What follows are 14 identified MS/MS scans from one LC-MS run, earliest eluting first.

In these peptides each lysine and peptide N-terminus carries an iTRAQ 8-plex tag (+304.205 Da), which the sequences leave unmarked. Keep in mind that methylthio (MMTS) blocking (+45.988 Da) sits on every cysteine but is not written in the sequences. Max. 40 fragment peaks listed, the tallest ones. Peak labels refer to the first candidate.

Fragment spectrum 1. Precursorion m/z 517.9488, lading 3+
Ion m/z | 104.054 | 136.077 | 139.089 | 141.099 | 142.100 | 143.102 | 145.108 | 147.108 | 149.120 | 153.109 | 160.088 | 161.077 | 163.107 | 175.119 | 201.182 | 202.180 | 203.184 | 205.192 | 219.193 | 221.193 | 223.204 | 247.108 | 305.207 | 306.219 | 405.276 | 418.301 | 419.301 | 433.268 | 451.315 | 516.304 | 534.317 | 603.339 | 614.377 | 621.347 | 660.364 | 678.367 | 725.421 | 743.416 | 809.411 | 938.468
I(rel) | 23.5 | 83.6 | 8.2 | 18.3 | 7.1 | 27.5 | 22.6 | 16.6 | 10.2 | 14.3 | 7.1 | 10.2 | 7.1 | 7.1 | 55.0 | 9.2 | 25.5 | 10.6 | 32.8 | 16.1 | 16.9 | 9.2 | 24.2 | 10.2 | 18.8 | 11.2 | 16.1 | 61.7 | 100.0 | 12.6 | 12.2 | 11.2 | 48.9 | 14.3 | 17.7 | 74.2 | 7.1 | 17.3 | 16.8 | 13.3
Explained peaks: y1 (451.315); y2 (614.377); y3 (743.416); b1 (433.268); b2 (534.317); b3 (621.347); b4 (678.367); b5 (809.411); b2-H2O (516.304); b3-H2O (603.339); b4-H2O (660.364); a1 (405.276); immonium M (104.054); immonium Y (136.077)
Top candidate: QTSGMEYK
P(correct): 0.99

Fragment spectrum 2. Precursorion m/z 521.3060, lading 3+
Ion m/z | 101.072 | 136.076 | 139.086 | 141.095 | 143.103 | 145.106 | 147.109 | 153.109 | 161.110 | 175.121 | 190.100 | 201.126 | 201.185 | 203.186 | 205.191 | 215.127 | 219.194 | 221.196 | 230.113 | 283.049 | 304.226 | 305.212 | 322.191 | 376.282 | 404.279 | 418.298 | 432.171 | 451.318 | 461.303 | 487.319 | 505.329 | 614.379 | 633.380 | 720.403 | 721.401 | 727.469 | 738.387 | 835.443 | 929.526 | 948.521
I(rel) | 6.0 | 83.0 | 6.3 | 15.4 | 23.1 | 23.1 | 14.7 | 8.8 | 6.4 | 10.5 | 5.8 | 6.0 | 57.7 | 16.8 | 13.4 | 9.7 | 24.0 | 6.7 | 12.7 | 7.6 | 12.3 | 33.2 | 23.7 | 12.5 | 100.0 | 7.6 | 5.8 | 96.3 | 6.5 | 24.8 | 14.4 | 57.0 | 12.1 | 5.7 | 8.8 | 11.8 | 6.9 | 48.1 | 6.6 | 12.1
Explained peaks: y1 (451.318); y2 (614.379); y3 (727.469); y5 (929.526); b1 (404.279); b2 (505.329); b3 (633.380); b5 (835.443); b6 (948.521); b2-H2O (487.319); a1 (376.282); int. TQ (230.113); int. TQSD (432.171); immonium Q (101.072); immonium Y (136.076); intact tag (305.212)
Top candidate: VTQSDLYK
P(correct): 0.99

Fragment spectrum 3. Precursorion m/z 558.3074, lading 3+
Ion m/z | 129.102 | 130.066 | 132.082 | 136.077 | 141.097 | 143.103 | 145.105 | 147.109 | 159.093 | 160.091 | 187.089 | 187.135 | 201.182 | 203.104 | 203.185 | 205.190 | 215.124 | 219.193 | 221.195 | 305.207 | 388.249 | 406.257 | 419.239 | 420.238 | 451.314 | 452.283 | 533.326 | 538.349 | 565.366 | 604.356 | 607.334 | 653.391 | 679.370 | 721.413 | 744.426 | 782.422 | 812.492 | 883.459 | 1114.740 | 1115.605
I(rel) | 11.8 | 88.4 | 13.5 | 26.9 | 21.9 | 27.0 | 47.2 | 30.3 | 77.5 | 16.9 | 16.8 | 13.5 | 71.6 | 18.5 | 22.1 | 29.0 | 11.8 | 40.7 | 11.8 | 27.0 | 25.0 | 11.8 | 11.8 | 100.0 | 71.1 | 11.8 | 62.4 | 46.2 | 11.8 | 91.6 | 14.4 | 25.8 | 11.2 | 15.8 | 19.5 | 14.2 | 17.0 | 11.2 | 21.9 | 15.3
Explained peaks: y1 (451.314); y2 (538.349); y4 (782.422); y5 (883.459); b1 (420.238); b2 (533.326); b3 (604.356); immonium W (159.093)
Top candidate: DIAWTEDSK
P(correct): 0.90

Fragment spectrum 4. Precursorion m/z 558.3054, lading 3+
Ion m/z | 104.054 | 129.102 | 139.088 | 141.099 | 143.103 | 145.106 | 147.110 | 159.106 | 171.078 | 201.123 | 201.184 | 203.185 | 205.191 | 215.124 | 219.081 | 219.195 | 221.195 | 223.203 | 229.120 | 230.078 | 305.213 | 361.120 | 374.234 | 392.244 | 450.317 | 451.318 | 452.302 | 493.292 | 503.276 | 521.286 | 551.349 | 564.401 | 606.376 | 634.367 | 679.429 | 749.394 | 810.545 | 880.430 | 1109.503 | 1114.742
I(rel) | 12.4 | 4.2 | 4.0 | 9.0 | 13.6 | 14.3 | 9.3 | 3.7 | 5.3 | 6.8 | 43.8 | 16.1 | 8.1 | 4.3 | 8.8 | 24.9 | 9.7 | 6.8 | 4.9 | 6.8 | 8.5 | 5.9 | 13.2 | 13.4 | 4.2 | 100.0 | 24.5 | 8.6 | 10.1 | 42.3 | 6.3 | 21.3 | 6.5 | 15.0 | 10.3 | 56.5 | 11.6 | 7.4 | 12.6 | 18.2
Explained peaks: y1 (451.318); y2 (564.401); y3 (679.429); b1 (392.244); b2 (521.286); b3 (634.367); b4 (749.394); b5 (880.430); b7 (1109.503); b2-H2O (503.276); a2 (493.292); a3 (606.376); int. ND (230.078); immonium M (104.054); intact tag (305.213)
Top candidate: SEIDMNDIK
P(correct): 0.99

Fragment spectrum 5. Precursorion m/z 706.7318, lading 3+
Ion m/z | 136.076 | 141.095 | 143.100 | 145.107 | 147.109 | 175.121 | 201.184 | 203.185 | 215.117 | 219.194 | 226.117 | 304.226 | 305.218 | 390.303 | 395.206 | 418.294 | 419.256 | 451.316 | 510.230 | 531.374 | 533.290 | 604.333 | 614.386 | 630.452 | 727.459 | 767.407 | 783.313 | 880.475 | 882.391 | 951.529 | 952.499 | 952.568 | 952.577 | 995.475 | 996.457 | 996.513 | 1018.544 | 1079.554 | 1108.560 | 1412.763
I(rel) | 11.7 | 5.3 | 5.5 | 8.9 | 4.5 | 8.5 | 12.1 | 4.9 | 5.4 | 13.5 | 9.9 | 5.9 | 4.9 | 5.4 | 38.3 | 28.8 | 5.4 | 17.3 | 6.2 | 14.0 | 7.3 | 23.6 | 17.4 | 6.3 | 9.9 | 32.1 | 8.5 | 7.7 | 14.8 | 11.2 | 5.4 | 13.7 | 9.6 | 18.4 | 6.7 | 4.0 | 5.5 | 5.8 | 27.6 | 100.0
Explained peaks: y1 (451.316); y2 (614.386); y3 (727.459); y5 (952.577); b1 (419.256); b2 (533.290); b3 (604.333); b4 (767.407); b5 (880.475); b6 (951.529); immonium Y (136.076)
Top candidate: NNAYLAQSPQLYK
P(correct): 0.99

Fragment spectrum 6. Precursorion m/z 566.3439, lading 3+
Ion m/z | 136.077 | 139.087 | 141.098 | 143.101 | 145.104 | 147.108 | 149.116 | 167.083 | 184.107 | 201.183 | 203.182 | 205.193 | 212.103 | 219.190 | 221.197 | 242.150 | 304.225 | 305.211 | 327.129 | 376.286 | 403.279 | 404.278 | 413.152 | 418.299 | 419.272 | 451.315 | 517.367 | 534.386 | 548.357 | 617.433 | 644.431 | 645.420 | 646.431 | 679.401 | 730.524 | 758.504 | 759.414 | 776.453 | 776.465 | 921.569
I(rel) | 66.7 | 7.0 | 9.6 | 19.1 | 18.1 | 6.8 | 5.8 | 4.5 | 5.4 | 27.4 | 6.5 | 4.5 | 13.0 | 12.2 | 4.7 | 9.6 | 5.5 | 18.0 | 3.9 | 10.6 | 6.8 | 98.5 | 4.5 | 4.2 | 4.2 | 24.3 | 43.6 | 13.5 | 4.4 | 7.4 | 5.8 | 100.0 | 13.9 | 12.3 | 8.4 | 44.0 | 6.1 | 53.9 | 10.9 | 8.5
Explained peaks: y1 (451.315); y3 (679.401); y4 (776.453); b1 (404.278); b2 (517.367); b3 (645.420); b4 (758.504); b5 (921.569); a1 (376.286); a3 (617.433); int. PN-CO (184.107); int. PN (212.103); int. LQ (242.150); immonium Y (136.077); intact tag (305.211)
Top candidate: VLQLYPNNK
P(correct): 0.99

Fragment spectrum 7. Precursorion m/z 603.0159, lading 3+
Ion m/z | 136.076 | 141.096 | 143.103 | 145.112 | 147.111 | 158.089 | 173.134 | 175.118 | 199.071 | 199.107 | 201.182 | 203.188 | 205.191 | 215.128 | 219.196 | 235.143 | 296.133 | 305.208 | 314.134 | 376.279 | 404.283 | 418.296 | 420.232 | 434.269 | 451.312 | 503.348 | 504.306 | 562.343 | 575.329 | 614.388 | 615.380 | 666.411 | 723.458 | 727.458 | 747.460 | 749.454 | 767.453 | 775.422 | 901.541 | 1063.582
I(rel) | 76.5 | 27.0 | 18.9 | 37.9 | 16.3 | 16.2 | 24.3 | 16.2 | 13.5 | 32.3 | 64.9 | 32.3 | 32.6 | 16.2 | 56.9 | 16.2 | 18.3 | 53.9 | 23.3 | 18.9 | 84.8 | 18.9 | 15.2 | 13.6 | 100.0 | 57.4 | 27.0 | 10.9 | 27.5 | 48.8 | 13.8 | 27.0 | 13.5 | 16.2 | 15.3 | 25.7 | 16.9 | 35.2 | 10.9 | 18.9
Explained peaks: y1 (451.312); y2 (614.388); y3 (727.458); b1 (404.283); b2 (503.348); b3 (666.411); b4 (767.453); b4-H2O (749.454); a1 (376.279); int. PES (314.134); immonium Y (136.076)
Top candidate: VVYTPESLYK
P(correct): 0.85

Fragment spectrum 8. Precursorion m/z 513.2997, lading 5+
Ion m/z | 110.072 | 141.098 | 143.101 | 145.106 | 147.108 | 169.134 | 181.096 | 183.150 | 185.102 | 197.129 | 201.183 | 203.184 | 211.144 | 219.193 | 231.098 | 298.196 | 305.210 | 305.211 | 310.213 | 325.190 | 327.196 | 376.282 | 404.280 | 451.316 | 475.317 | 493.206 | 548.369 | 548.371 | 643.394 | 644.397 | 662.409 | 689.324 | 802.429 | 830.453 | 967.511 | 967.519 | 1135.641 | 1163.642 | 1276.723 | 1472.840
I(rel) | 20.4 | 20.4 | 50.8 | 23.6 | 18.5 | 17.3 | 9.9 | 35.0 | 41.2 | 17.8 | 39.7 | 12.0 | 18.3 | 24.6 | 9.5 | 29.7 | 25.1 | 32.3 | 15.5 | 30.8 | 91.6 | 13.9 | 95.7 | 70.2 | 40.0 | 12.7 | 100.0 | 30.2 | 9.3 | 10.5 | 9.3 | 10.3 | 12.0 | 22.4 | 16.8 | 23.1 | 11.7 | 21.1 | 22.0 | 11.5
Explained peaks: y1 (451.316); y2 (548.371); y3 (662.409); b1 (404.280); b2 (475.317); b5 (830.453); b6 (967.519); b8 (1163.642); b9 (1276.723); y3-H2O (644.397); b11-H2O (1472.840); a1 (376.282); a8 (1135.641); int. PVL (310.213); int. PEEH (493.206); int. PEEHPV (689.324); immonium H (110.072); intact tag (305.211)
Top candidate: VAPEEHPVLLTEAPLNPK
P(correct): 0.99

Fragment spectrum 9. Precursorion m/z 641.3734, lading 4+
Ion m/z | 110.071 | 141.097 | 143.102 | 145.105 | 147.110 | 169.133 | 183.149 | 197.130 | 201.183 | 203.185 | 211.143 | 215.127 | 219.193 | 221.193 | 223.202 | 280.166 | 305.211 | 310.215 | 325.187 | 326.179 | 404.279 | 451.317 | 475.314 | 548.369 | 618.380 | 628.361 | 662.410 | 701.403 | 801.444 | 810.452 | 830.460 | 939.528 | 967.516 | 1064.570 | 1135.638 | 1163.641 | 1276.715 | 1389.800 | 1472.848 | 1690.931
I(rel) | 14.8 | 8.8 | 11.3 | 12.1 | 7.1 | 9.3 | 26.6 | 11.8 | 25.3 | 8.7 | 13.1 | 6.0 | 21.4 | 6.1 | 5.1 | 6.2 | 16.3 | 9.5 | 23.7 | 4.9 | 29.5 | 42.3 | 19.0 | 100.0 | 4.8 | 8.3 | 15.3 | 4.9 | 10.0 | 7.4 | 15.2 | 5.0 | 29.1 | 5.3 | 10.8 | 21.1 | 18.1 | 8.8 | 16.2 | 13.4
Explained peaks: y1 (451.317); y2 (548.369); y3 (662.410); b1 (404.279); b2 (475.314); b4 (701.403); b5 (830.460); b6 (967.516); b7 (1064.570); b8 (1163.641); b9 (1276.715); b10 (1389.800); b12 2+ (810.452); b13 (1690.931); b11-H2O (1472.848); b12-H2O 2+ (801.444); a8 (1135.638); int. PV-CO (169.133); int. PL-CO (183.149); int. PV (197.130); int. PL (211.143); int. PLN (325.187); immonium H (110.071); intact tag (305.211)
Top candidate: VAPEEHPVLLTEAPLNPK
P(correct): 0.99

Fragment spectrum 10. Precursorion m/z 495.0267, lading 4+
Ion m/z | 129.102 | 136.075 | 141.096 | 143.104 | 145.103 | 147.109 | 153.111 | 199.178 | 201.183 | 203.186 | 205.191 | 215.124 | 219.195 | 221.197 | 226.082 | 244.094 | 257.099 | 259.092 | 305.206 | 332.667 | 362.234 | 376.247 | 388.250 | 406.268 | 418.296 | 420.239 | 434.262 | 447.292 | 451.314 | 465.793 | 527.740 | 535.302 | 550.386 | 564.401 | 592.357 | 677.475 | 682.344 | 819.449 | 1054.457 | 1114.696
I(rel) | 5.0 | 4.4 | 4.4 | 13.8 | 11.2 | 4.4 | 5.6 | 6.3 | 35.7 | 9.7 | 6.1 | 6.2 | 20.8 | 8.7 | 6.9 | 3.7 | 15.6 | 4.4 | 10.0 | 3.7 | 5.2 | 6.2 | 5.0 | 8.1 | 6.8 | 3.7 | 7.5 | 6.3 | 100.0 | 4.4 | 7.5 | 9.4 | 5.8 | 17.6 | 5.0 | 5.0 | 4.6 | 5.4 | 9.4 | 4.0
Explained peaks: y1 (451.314); y2 (564.401); y3 (677.475); b1 (406.268); b2 (535.302); b3 (682.344); b6 (1054.457)
Top candidate: TEM[Oxidation]ENEFVLIK
P(correct): 0.99

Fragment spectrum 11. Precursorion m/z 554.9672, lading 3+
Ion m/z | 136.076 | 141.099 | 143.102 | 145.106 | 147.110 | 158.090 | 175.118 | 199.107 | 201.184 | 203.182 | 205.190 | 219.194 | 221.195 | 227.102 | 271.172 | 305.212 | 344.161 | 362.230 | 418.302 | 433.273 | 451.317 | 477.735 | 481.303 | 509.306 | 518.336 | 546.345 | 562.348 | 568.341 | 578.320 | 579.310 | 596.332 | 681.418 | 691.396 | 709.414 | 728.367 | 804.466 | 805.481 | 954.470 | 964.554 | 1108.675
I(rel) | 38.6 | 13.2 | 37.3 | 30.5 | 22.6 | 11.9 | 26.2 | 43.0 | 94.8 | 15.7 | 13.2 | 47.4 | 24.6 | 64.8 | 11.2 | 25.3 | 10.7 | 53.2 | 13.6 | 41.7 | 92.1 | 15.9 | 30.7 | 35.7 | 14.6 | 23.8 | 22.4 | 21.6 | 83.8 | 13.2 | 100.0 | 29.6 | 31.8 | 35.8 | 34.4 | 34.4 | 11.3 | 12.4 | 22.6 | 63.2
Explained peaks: y1 (451.317); y3 (728.367); y5 (954.470); y5 2+ (477.735); b1 (362.230); b2 (509.306); b3 (596.332); b4 (709.414); y2-NH3 (562.348); b3-H2O (578.320); b4-H2O (691.396); a2 (481.303); a3 (568.341); a4 (681.418); int. PE-CO (199.107); int. PE (227.102); intact tag (305.212)
Top candidate: GFSIPECQK
P(correct): 0.98

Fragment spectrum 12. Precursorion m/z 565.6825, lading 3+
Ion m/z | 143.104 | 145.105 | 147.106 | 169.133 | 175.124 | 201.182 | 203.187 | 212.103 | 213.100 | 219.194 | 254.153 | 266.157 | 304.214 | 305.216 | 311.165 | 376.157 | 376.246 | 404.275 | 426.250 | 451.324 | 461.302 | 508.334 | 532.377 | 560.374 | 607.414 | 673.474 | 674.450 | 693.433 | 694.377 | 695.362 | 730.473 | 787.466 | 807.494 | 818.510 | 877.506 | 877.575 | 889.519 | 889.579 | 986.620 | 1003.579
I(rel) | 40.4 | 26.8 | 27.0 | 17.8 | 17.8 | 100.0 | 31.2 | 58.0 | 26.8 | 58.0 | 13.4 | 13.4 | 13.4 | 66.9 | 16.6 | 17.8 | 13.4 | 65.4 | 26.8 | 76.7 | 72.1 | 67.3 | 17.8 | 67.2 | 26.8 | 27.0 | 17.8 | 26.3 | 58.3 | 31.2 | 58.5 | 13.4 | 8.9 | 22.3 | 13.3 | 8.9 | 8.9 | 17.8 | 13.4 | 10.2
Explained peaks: y1 (451.324); y2 (508.334); y3 (607.414); y5 (818.510); b1 (404.275); b2 (461.302); b3 (560.374); b5 (730.473); a3 (532.377); intact tag (305.216)
Top candidate: VGVIGFPNVGK
P(correct): 0.95

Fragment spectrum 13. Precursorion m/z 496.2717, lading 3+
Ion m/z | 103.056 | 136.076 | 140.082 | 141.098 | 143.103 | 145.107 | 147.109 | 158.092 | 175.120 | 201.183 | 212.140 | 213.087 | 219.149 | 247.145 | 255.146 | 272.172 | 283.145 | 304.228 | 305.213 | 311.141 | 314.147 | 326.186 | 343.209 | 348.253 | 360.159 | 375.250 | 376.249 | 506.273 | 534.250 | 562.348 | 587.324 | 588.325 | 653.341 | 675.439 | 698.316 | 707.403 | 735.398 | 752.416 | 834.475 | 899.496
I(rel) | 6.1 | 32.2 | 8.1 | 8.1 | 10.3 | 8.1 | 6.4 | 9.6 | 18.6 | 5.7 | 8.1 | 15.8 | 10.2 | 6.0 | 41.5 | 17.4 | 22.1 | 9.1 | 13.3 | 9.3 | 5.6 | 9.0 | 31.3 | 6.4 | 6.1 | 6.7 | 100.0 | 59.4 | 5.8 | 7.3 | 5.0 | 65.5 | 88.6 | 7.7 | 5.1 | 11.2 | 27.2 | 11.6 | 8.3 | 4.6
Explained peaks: y1 (175.120); y2 (272.172); y3 (343.209); y4 (506.273); y5 (653.341); y6 (752.416); b1 (376.249); b3 (588.325); b4 (735.398); b5 (834.475); y1-NH3 (158.092); y2-NH3 (255.146); y3-NH3 (326.186); a1 (348.253); a4 (707.403); int. PD (213.087); int. FV-CO (219.149); int. FV (247.145); int. FY-CO (283.145); int. FY (311.141); immonium Y (136.076); intact tag (305.213)
Top candidate: APDFVFYAPR
P(correct): 0.99

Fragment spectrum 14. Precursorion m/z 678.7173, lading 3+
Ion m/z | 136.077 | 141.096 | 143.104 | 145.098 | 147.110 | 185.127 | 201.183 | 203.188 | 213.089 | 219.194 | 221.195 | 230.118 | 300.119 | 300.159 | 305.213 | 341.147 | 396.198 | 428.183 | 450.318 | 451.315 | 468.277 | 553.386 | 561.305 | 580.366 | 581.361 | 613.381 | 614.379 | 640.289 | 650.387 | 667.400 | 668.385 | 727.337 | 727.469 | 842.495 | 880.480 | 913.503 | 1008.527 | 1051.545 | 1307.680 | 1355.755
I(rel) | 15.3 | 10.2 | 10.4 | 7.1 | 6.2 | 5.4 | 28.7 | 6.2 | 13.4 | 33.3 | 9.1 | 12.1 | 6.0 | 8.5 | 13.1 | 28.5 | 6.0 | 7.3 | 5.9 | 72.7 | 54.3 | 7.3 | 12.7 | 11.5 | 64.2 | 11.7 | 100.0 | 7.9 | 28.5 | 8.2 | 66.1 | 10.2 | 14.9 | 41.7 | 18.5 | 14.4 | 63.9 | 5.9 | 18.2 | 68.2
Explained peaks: y1 (451.315); y2 (614.379); y3 (727.469); y4 (842.495); b1 (468.277); b2 (581.361); b3 (668.385); b5 (880.480); b6 (1008.527); b9 (1307.680); b3-H2O (650.387); int. LA (185.127); int. PD (213.089); int. SPD (300.119); int. PDQ (341.147); immonium Y (136.077); intact tag (305.213)
Top candidate: YISPDQLADLYK
P(correct): 0.99

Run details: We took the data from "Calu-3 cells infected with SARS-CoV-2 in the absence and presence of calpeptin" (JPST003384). The biological material was derived from Homo sapiens. Sample conditions: strain: Calu-3; material: cells. The protease used was trypsin. Measured on TripleTOF 5600.